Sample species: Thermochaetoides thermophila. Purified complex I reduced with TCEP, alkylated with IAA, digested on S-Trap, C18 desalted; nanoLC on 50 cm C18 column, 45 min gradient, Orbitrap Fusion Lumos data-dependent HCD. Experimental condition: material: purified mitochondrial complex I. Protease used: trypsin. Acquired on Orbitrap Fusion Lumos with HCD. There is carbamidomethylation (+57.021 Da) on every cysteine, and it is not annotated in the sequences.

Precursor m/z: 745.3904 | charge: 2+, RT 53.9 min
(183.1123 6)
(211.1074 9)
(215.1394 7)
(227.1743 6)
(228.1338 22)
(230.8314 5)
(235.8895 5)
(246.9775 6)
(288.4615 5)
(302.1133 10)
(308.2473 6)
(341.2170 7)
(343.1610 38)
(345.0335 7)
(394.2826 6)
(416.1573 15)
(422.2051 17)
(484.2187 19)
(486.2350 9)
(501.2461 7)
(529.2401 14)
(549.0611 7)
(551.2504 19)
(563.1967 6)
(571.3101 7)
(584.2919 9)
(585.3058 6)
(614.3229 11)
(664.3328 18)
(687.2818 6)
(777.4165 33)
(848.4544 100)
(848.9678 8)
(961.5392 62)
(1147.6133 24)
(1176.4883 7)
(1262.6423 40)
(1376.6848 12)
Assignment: INDWLALLESGMK 99%
Mods: none | Elemental formula: C67H108N16O20S | Theoretical neutral mass: 1488.7647 Da | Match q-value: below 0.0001 | Observed mass: 1488.766 Da | Order not shown by the fragments: S10-K13
Peak assignments:
(183.1123 6) "unknown"
(211.1074 9) "b2-17"
(215.1394 7) "unknown"
(227.1743 6) "int(LL)"
(228.1338 22) "b2"
(230.8314 5) "unknown"
(235.8895 5) "unknown"
(246.9775 6) "unknown"
(288.4615 5) "unknown"
(302.1133 10) "int(DW)"
(308.2473 6) "unknown"
(341.2170 7) "unknown"
(343.1610 38) "b3"
(345.0335 7) "unknown"
(394.2826 6) "unknown"
(416.1573 15) "int(NDW)"
(422.2051 17) "y4"
(484.2187 19) "unknown"
(486.2350 9) "int(DWLA)"
(501.2461 7) "a4"
(529.2401 14) "b4"
(549.0611 7) "unknown"
(551.2504 19) "y5"
(563.1967 6) "unknown"
(571.3101 7) "unknown"
(584.2919 9) "unknown"
(585.3058 6) "unknown"
(614.3229 11) "unknown"
(664.3328 18) "y6"
(687.2818 6) "unknown"
(777.4165 33) "y7"
(848.4544 100) "y8"
(848.9678 8) "unknown"
(961.5392 62) "y9"
(1147.6133 24) "y10"
(1176.4883 7) "unknown"
(1262.6423 40) "y11"
(1376.6848 12) "y12"